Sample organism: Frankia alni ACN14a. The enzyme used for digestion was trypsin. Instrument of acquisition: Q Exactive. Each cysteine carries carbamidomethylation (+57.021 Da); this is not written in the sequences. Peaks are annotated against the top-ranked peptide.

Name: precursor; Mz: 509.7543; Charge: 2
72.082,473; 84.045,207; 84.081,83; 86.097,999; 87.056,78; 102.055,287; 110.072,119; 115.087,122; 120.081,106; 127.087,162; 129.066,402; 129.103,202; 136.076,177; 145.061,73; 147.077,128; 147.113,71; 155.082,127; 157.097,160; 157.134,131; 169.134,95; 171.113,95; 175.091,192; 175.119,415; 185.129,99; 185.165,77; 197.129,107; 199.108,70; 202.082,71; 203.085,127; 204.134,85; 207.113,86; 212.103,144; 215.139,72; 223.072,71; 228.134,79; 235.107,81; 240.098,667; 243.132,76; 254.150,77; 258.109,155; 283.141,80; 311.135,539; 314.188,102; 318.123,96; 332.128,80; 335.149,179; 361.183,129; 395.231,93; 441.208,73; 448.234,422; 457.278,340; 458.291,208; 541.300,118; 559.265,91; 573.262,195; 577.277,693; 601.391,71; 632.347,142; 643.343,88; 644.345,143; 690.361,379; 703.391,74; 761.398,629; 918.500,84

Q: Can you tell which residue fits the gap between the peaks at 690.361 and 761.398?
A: The spacing of 71.037 matches alanine (A), whose residue mass is 71.037.

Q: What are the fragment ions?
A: [(84.045, "imm(E-18)"), (86.097, "imm(L/I)"), (102.055, "a1"), (157.134, "internal-AL-28"), (175.119, "y1"), (185.129, "internal-AL"), (215.139, "internal-LE-28"), (240.098, "b2-18"), (243.132, "internal-LE"), (258.109, "b2"), (311.135, "b3-18"), (318.123, "y2-17"), (335.149, "y2"), (448.234, "y3"), (559.265, "y4-18"), (577.277, "y4"), (690.361, "y5"), (761.398, "y6")]

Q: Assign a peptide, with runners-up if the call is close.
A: EQALELCR
Chance of being right: 99%
Not ruled out: none close